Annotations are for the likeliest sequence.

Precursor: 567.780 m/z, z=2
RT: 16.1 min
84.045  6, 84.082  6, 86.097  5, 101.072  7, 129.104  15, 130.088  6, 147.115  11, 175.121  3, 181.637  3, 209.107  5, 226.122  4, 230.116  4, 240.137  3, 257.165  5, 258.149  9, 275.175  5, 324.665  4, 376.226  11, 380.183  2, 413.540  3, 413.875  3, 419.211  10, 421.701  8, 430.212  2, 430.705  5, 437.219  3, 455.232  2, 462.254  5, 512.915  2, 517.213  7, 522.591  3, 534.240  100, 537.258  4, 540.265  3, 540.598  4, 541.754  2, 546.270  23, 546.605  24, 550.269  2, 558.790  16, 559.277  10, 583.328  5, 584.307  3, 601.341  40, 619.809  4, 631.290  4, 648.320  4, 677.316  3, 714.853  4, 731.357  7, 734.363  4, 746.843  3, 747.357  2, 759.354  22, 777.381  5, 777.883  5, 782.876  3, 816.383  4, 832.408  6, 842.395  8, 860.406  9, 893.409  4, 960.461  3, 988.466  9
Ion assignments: 84.05 -> imm Q-NH3; 84.08 -> imm K-NH3; 101.07 -> imm Q; 129.10 -> y1-H2O; 130.09 -> y1-NH3; 147.12 -> y1; 226.12 -> int. PQ; 230.12 -> int. QT; 257.17 -> y2-H2O; 258.15 -> y2-NH3; 275.18 -> y2; 376.23 -> y3; 380.18 -> b6 2+; 419.21 -> b3; 421.70 -> b7-H2O 2+; 430.71 -> b7 2+; 455.23 -> int. PQTQ; 517.21 -> b4-NH3; 534.24 -> b4; 558.79 -> precursor-H2O 2+; 559.28 -> precursor-NH3 2+; 583.33 -> y5-H2O; 601.34 -> y5; 631.29 -> b5; 731.36 -> a6; 759.35 -> b6; 832.41 -> a7; 842.40 -> b7-H2O; 860.41 -> b7; 960.46 -> y8-H2O; 988.47 -> b8
Rank 1: RFDDPQTQK
Estimated confidence: 99%
Modified residues: none | Calculated monoisotopic mass: 1133.5465 Da | Intensity explained: 70% | Backbone bonds with an ion: 6 of 8 | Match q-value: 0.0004 | Precursor neutral mass: 1133.545 Da

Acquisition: The sample was taken from Arabidopsis thaliana. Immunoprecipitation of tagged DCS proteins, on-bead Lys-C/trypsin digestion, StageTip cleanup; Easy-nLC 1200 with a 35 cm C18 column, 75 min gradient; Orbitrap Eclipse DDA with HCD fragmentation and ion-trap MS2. Experimental condition: genotype: DCS2 overexpression (YFP tag); treatment: immunoprecipitation bait DCS2 (YFP tag). Proteolysis: trypsin. MS2 fragmentation method: HCD.